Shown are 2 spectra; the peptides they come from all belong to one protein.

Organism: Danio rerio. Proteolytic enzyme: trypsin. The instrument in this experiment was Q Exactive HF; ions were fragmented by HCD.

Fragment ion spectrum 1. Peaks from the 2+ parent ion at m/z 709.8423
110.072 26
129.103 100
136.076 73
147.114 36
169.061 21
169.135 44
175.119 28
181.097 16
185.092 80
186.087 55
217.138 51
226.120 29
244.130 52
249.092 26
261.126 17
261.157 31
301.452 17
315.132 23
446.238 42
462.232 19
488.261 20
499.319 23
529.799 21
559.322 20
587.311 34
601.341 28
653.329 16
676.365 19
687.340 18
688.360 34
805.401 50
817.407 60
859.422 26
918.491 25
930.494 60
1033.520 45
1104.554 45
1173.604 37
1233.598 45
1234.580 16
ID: GQEADIETLTGER
Confidence: 99%
Other possibilities: none in contention
Interpreted peaks:
169.061,b2-NH3
175.119,y1
186.087,b2
315.132,b3
462.232,y4
676.365,y6
805.401,y7
918.491,y8
1033.520,y9
1104.554,y10
1233.598,y11

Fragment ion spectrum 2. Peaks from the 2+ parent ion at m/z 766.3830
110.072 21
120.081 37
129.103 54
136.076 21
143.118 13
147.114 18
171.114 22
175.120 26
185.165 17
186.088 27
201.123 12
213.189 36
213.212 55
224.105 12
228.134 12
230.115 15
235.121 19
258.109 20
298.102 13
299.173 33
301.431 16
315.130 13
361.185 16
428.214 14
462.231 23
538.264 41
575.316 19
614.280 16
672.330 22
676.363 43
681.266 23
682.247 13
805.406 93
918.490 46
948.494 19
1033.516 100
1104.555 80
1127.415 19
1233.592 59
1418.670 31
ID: IGQEADIETLTGER
Confidence: 99%
Other possibilities: none in contention
Interpreted peaks:
143.118,a2
171.114,b2
175.120,y1
186.088,internal GQ
230.115,internal QE-CO
258.109,internal QE
299.173,b3
315.130,internal GQE
361.185,y3
428.214,b4
462.231,y4
575.316,y5
614.280,b6
672.330,y12-H2O^2
676.363,y6
805.406,y7
918.490,y8
1033.516,y9
1104.555,y10
1233.592,y11
1418.670,y13

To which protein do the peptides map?
Fatty acid binding protein 1-B.1 (fabp1b.1, Q4VBT1).

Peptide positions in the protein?
IGQEADIETLTGER (65-78), GQEADIETLTGER (66-78).

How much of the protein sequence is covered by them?
11%, that is 14 of 128 residues.